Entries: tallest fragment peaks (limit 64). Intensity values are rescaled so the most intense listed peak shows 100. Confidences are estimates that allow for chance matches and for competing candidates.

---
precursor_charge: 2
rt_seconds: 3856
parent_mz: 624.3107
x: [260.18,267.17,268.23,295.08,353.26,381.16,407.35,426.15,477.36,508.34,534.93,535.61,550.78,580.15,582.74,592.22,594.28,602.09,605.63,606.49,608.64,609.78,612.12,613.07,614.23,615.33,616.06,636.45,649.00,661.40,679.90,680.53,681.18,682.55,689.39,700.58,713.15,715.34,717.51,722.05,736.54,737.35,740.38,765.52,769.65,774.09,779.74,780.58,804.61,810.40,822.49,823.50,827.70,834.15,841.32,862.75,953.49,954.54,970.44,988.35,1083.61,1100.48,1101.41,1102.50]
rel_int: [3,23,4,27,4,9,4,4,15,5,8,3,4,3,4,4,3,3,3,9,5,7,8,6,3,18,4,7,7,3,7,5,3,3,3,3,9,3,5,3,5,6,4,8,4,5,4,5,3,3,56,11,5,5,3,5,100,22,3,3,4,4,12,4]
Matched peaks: y2 260.18, a2 267.17, b2 295.08, y3 407.35, b3 426.15, y8^2 477.36, y4 508.34, b5-18 594.28, b5 612.12, precursor-18^2 615.33, y5 636.45, b6 740.38, y6 765.52, y7 822.49, y7 13C 823.50, b7 841.32, y8 953.49, y8 13C 954.54, b8-18 970.44, b8 988.35, y9 1100.48, b9 1101.41, b9 13C 1102.50
Assignment: FFMGEQTFLK, firm, 99%
PTMs: none
Formula: C60H86N12O15S
Calculated monoisotopic mass: 1246.6056 Da
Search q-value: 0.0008
Protein match: Aminopeptidase N (A0A8W8MFB7)
Organism: Magallana gigas
Measured neutral mass: 1246.607 Da

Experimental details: The biological source of the sample is Magallana gigas. Experimental condition: material: gill mitochondria. Protein digestion was performed with trypsin. Fragmented by CID. Low-resolution MS/MS; allow 0.5 m/z on fragment masses.